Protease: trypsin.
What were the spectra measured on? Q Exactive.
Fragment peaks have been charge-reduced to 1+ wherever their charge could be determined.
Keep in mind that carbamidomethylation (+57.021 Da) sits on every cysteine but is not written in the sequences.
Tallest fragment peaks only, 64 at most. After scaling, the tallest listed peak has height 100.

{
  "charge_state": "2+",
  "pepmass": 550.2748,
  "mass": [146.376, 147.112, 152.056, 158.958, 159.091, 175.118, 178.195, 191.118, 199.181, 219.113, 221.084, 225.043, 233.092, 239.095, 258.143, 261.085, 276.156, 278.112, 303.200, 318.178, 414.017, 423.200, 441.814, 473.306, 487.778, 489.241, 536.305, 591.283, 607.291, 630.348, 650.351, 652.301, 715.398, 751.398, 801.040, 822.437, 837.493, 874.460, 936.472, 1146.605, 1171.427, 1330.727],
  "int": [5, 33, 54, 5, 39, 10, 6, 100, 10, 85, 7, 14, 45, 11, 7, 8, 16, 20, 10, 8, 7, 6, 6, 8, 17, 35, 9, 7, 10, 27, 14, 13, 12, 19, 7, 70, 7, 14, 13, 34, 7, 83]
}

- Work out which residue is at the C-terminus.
  K = lysine.

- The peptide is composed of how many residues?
  It has 9 residues.

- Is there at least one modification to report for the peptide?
  No, nothing to report.

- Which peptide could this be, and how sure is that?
  YNATNFLEK [99%]

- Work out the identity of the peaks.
  m/z 147.112: y1+
m/z 276.156: y2+
m/z 536.305: y4+
m/z 650.351: y5+
m/z 751.398: y6+
m/z 822.437: y7+
m/z 936.472: y8+
m/z 278.112: b2+
m/z 258.143: y2-H2O+
m/z 261.085: b2-NH3+

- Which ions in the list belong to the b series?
  b2.

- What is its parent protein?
  Myosin-3 (myo-3, P12844), residues 593 to 601.

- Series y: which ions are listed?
  y1, y2, y4, y5, y6, y7 and y8.

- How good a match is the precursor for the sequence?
  Calculated m/z: 550.2746; error: +0.4 ppm.